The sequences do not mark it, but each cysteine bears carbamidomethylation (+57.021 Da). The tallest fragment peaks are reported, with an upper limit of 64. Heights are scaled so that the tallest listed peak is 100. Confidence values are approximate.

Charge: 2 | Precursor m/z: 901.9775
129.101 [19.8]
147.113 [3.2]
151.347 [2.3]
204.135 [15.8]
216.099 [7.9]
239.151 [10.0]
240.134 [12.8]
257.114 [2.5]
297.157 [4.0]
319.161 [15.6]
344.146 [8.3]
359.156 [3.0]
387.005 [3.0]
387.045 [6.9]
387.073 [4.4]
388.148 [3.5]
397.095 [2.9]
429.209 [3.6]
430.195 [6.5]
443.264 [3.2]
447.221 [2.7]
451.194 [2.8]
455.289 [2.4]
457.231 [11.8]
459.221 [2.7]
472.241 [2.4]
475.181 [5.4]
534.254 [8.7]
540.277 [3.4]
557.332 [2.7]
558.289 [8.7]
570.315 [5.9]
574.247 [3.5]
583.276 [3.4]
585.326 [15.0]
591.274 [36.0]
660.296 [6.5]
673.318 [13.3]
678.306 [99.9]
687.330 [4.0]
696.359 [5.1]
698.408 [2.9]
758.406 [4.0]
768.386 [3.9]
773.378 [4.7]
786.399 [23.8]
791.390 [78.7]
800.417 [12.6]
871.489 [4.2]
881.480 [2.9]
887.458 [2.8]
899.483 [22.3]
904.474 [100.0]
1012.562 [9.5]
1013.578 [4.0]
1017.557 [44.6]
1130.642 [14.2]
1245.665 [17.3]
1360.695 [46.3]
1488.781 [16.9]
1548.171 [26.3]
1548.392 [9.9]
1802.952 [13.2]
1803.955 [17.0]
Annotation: y1 (147.113), y2 (204.135), y3 (319.161), y4 (447.221), y5 (534.254), y6 (591.274), y7 (678.306), y8 (791.390), y9 (904.474), y10 (1017.557), y11 (1130.642), y12 (1245.665), y13 (1360.695), y14 (1488.781), b4 (443.264), b5 (558.289), b6 (673.318), b7 (786.399), b8 (899.483), b9 (1012.562), b15^2+ (800.417), y1-18 (129.101), y4-18 (429.209), y4-17 (430.195), y6-17 (574.247), y7-18 (660.296), y8-18 (773.378), b3-18 (297.157), b5-18 (540.277), b7-18 (768.386), b8-18 (881.480), a7 (758.406), a8 (871.489), p (1802.952), SQ internal (216.099), DDL internal (344.146), KDD internal (359.156), GSQD internal (388.148), DLII internal (455.289), DDLI internal (457.231), SQKD internal (459.221), KDDL internal (472.241), p 13C (1803.955)
Assignment: VSQKDDLIIISGSQDGK
Conf.: 99%
Mods: none; Calculated monoisotopic mass: 1801.9422 Da; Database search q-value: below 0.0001; Protein match: DUF2156 domain-containing protein (FUT82_09750, A0A0B7GVK1); Location: 51-67; Precursor neutral mass: 1801.940 Da; Order not fixed by the main ion series: V1-Q3

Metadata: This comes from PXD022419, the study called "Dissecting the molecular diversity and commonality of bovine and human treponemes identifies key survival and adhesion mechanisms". Sample details: organism: Treponema phagedenis; material: cell pellet. The proteins underwent trypsin digestion. Instrument: Q Exactive.